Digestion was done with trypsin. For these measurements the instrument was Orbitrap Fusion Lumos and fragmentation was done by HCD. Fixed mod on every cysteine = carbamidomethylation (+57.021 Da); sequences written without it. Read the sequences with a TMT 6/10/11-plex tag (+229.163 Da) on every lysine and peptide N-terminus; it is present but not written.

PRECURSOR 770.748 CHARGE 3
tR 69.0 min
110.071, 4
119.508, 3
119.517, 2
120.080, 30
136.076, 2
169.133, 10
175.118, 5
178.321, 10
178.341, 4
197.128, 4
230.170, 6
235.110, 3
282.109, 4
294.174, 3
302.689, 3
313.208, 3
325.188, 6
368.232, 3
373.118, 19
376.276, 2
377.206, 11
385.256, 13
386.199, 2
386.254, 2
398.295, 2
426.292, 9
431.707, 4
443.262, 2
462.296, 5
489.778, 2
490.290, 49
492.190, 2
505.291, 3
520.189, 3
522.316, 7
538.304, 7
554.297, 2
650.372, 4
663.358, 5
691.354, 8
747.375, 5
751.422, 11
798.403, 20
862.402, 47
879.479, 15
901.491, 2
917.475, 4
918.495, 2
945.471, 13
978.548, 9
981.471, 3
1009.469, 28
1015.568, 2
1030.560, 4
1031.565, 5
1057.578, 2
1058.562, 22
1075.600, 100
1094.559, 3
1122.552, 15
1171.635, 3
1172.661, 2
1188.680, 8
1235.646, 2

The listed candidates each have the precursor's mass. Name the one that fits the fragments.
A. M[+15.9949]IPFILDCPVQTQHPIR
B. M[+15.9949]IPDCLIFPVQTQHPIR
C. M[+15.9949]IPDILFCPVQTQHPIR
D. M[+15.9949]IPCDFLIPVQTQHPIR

Answer: D
Match counts for b and y ions: 13 for A, 14 for B, 13 for C and 18 for D.

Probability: 0.99
Interpreted peaks:
y1 175.118
y3 385.256
y4 522.316
y5 650.372
y6 751.422
y7 879.479
y8 978.548
y8^2 489.778
y9 1075.600
y9^2 538.304
y10 1188.680
b1 377.206
b2 490.290
b4 747.375
b5 862.402
b6 1009.469
b7 1122.552
b8 1235.646
y3-NH3 368.232
y4-NH3 505.291
b2-CH4SO 426.292
b5-CH4SO 798.403
b6-CH4SO 945.471
b7-CH4SO 1058.562
b8-CH4SO 1171.635
a2 462.296
a6 981.471
a7 1094.559
internal PV-CO 169.133
internal PV 197.128
internal PVQ 325.188
internal PCD 373.118
internal PCDF 520.189
internal PVQTQ 554.297
internal PVQTQH 691.354
imm H 110.071
imm F 120.080
tag ion 230.170